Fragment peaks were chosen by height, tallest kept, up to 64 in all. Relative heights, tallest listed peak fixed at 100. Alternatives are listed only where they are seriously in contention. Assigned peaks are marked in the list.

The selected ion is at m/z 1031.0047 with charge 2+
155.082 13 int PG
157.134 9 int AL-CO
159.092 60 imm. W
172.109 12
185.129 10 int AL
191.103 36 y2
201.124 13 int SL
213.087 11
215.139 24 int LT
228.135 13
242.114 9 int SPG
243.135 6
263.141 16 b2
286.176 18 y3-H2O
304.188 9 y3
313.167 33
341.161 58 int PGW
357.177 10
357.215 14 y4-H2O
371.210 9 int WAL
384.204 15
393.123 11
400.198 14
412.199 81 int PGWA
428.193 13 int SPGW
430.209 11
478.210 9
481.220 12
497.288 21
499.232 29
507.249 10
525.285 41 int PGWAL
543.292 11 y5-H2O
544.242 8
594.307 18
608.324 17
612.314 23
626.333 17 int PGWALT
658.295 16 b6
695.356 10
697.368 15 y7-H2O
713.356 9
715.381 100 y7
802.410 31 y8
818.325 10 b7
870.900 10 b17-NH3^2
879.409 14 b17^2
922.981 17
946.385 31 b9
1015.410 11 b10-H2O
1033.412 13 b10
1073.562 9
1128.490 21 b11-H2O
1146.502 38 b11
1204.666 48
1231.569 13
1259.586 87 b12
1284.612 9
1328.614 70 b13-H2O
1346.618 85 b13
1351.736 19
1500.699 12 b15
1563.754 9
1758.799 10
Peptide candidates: {"VYGSHNC[Carbamidomethyl]GASLLSPGWALTA": "very strong"}
Calculated mass: 2059.9786 Da
Organism: Nematostella vectensis
Precursor neutral mass: 2059.995 Da
Residues the ladder does not order: V1-Y2, G3-N6, G8-A9, P14-G15, W16-A17, T19-A20

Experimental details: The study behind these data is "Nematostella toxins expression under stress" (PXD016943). Source organism: Nematostella vectensis. Sample details: material: whole polyps (3 females pooled); strain: North Carolina population; treatment: control (20 °C, normal conditions). Proteolysis was carried out with trypsin. Acquisition details: instrument Q Exactive, fragmentation HCD.